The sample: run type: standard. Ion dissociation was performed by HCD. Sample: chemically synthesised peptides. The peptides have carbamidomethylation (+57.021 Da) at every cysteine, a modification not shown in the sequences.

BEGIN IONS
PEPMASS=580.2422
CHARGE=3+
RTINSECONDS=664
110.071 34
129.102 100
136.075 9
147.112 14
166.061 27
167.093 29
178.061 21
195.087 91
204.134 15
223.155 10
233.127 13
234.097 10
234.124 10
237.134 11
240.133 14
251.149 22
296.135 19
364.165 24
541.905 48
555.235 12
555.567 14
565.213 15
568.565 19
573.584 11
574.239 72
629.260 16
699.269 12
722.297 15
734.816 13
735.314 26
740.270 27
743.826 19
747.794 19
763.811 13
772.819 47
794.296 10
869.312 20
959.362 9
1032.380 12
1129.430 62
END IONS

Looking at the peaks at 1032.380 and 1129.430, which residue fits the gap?
A gap of 97.050 fits proline (P), residue mass 97.053.

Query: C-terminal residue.
K, lysine.

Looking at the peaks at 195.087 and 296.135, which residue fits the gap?
Observed 101.048, residue mass 101.048, matched to threonine (T).

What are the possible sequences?
1) GHTGEKPYECSECGK (99%)

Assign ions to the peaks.
147.112: y1, 204.134: y2, 364.165: y3, 740.270: y6, 869.312: y7, 1032.380: y8, 1129.430: y9, 565.213: y9++, 629.260: y10++, 722.297: y12++, 772.819: y13++, 195.087: b2, 296.135: b3, 129.102: y1-H2O, 763.811: y13-H2O++, 167.093: a2, 574.239: parent-H2O+++, 110.071: imm. H, 136.075: imm. Y

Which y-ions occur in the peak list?
y1, y2, y3, y6, y7, y8, y9, y10, y12 and y13.

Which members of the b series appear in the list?
b2 and b3.

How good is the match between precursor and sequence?
The error is -2.2 ppm, given a calculated m/z of 580.2435.